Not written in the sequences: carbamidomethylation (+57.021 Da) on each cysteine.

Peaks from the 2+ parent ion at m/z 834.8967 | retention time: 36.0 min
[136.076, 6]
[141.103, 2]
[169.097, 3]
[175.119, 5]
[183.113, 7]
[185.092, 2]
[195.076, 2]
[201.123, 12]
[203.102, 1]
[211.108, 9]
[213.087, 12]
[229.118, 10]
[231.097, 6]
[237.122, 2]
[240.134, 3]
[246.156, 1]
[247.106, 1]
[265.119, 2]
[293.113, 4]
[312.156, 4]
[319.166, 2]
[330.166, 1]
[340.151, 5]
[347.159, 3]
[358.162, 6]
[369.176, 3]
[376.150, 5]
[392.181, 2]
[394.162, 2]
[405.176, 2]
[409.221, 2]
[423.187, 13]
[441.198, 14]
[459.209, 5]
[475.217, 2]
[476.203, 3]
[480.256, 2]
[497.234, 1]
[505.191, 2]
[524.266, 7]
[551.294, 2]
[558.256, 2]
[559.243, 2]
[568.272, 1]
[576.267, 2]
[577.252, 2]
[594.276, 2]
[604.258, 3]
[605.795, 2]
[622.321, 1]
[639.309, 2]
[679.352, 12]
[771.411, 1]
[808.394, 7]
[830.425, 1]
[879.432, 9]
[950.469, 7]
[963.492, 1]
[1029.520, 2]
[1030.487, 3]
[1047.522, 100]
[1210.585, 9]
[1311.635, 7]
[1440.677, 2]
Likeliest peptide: EVETYPAAEGAAAYAR
Confidence: secure
Close rivals: n/a
Mods: none
Chemical formula: C73H109N19O26
Precursor error: -0.2 ppm
Bond coverage: 13 of 15
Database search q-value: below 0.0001
Organism: Frankia alni
Measured neutral mass: 1667.779 Da
Stretches of unproven order: E1-V2, G10-A11
Identified fragments: y(11) at 1047.522, b(4)-H2O at 441.198, y(7) at 679.352, internal ET-H2O at 213.087, a(2) at 201.123, b(2) at 229.118, b(2)-H2O at 211.108, y(12) at 1210.585, y(9) at 879.432, y(8) at 808.394, y(11)(2+) at 524.266, y(10) at 950.469, y(13) at 1311.635, internal ET at 231.097, imm(Y) at 136.076, b(3) at 358.162, internal ETY-H2O at 376.150, y(1) at 175.119, b(4) at 459.209, b(3)-H2O at 340.151, internal PA at 169.097, b(5)-H2O at 604.258, internal PAA at 240.134, internal PAAE at 369.176, y(11)-NH3 at 1030.487, y(14) at 1440.677, y(3) at 409.221, y(5) at 551.294, y(4) at 480.256, internal TY-CO at 237.122, internal PA-CO at 141.103, internal TY at 265.119, internal ETY at 394.162, y(12)(2+) at 605.795, y(11)-H2O at 1029.520, internal ET-CO at 203.102, y(2) at 246.156, a(3) at 330.166, internal TY-H2O at 247.106, internal PAAEGA at 497.234

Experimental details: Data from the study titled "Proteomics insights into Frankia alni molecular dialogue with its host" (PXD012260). Source species: Frankia alni ACN14a. Recorded for this sample: strain: ACN14a. Protein cleavage by trypsin. The peptides were measured on Q Exactive.